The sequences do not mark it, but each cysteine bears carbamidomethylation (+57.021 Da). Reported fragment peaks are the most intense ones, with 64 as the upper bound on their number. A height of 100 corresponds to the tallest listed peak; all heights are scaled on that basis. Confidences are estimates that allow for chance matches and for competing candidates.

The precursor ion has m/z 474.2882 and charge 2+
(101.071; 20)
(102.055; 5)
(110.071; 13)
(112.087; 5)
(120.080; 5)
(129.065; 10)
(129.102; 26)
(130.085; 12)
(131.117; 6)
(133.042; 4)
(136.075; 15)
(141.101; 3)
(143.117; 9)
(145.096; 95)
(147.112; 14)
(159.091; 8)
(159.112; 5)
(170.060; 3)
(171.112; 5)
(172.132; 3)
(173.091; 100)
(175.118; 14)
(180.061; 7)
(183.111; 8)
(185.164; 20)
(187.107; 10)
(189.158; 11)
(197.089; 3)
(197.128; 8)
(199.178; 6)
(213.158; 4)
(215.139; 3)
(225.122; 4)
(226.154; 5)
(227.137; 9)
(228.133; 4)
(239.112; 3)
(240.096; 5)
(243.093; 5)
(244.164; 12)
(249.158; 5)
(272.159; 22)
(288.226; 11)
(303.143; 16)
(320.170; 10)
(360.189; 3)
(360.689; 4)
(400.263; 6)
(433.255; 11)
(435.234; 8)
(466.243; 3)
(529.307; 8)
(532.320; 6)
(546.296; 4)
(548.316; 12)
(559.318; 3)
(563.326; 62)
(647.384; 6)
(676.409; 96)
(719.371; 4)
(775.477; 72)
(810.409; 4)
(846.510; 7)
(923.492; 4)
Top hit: TAVLYRPK
Match probability: 99%
Theoretical neutral mass: 946.5600 Da; Bond coverage: 7 of 7; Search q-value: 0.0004; Neutral mass: 946.562 Da; Order not fixed by the main ion series: none
Fragment assignments: 147.112 y1 +K, 244.164 y2 +P, 400.263 y3 +R, 563.326 y4 +Y, 676.409 y5 +L, 775.477 y6 +V, 846.510 y7 +A, 173.091 b2 +TA, 272.159 b3 +V, 129.102 y1-H2O, 130.085 y1-NH3, 226.154 y2-H2O, 227.137 y2-NH3, 546.296 y4-NH3, 145.096 a2, 143.117 int AV-CO, 171.112 int AV, 185.164 int VL-CO, 213.158 int VL, 320.170 int YR, 433.255 int LYR, 532.320 int VLYR, 112.087 imm R-NH3, 136.075 imm Y

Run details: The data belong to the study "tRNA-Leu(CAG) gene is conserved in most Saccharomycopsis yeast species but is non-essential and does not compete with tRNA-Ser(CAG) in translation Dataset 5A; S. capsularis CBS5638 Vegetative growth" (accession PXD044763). The sample under study is from Saccharomycopsis capsularis. Sample details: strain: CBS5638; material: cells; time: 3 days (vegetative growth); medium: YPD agar. The protease here was trypsin. Instrument for these spectra: Q Exactive. Multiply charged fragments may be listed at their singly charged m/z, since the data were charge-deconvoluted.